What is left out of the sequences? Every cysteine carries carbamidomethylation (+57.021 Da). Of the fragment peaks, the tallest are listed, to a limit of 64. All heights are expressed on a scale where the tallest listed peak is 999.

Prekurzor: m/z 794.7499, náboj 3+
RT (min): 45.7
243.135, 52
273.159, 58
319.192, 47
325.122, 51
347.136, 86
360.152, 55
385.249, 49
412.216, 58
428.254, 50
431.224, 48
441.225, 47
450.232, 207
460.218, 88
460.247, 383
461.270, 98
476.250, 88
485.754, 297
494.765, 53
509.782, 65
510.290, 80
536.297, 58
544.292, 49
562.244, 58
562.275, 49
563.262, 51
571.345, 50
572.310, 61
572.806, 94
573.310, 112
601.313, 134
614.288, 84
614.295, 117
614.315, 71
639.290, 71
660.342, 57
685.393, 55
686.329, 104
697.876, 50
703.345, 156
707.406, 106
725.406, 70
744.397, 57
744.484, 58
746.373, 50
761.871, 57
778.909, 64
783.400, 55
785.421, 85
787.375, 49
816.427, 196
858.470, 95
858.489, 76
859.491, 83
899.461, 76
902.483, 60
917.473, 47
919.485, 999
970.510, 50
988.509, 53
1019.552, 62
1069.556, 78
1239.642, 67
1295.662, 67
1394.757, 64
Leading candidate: MNTITAAITAVGGYVPDFVLSNK
Estimated probability: 99%
Theoretical neutral mass: 2381.2301 Da | Error: -0.9 ppm | Matched intensity: 47% | Bonds covered: 11 of 22 | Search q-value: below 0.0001
Fragment assignments: y8 at 919.485, y8++ at 460.247, b8 at 816.427, b7 at 703.345, b6-H2O at 614.295, y6 at 707.406, y4 at 461.270, b4 at 460.218, b3 at 347.136, b11-H2O at 1069.556, b9-H2O at 899.461, y12 at 1295.662, y9++ at 509.782, internal-PDFVL at 572.310, y18-H2O++ at 902.483, internal-PDF at 360.152, b10 at 988.509, b10-H2O at 970.510, y13++ at 697.876, b9 at 917.473

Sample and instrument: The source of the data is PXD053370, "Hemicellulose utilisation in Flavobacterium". The analysed material came from Flavobacterium sp. F52. Recorded for this sample: material: whole cells; medium: minimal A medium with glucose. Protease for the digest: trypsin. Instrument for these spectra: Orbitrap Fusion.